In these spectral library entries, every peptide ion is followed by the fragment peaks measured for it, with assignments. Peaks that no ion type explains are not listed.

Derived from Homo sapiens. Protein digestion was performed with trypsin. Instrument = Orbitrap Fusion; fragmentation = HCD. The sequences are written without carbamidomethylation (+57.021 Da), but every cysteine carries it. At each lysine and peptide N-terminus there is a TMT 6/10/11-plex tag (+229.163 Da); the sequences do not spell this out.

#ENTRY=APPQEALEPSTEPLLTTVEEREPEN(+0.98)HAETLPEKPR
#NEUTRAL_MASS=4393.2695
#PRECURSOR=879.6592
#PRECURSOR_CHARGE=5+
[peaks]
- 102.055/187 immonium E
- 230.170/231 whole tag
- 268.129/225 PST-H2O internal
- 272.172/101 y2
- 286.139/115 PST internal
- 301.207/373 b1
- 398.260/233 b2
- 415.182/348 EPST internal
- 452.214/115 PPQE internal
- 523.252/124 PPQEA internal
- 623.372/542 b4
- 703.902/449 y10++
- 752.415/535 b5
- 823.452/923 b6
- 855.527/391 y5
- 902.472/110 y21+++
- 902.806/208 y21+++ isotope
- 936.536/300 b7
- 972.517/798 y23+++
- 1015.531/116 y24+++
- 1065.578/656 b8
- 1069.658/125 y7
- 1081.556/101 y16++
- 1110.576/435 y27+++
- 1110.909/999 y27+++ isotope
- 1198.698/140 y8
- 1246.137/107 y19++
- 1246.637/188 y19++ isotope
- 1269.742/118 y9
- 1296.659/319 y20++
- 1353.201/123 y21++
- 1353.700/235 y21++ isotope
- 1406.800/240 y10
- 1458.270/430 y23++
Match confidence: fairly confident

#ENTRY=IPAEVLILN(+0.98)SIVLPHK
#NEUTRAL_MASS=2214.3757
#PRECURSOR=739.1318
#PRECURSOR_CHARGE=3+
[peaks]
- 110.071/27 immonium H
- 213.159/26 VL internal
- 230.170/155 whole tag
- 235.120/33 PH internal
- 257.171/134 y2++
- 298.139/79 PAE internal
- 300.191/22 SIV internal
- 305.697/231 y3++
- 315.259/54 a1
- 316.150/57 LN(+0.98)S internal
- 343.254/163 b1
- 362.240/53 y4++
- 376.276/270 y1
- 397.208/49 PAEV internal
- 415.220/30 N(+0.98)SIV internal
- 510.292/60 PAEVL internal
- 511.344/22 b3
- 513.335/175 y2
- 610.388/999 y3
- 623.378/31 PAEVLI internal
- 640.387/227 b4
- 723.472/177 y4
- 822.541/138 y5
- 852.540/532 b6
- 935.621/33 y6
- 965.625/287 b7
- 1022.655/54 y7
- 1078.707/93 b8
- 1137.684/163 y8
- 1193.743/38 b9
- 1250.767/106 y9
- 1262.757/66 b10-H2O
- 1280.769/41 b10
- 1492.926/25 b12
Match confidence: confident

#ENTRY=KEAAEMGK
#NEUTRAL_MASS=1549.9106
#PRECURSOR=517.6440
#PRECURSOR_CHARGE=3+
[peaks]
- 230.170/999 whole tag
- 294.218/107 b1++
- 358.740/379 b2++
- 376.276/466 y1
- 394.257/335 b3++
- 429.776/307 b4++
- 433.297/432 y2
- 494.298/533 b5++
- 559.819/231 b6++
- 564.337/393 y3
- 693.383/253 y4
- 764.421/219 y5
- 835.456/210 y6
- 964.500/135 y7
Match confidence: confident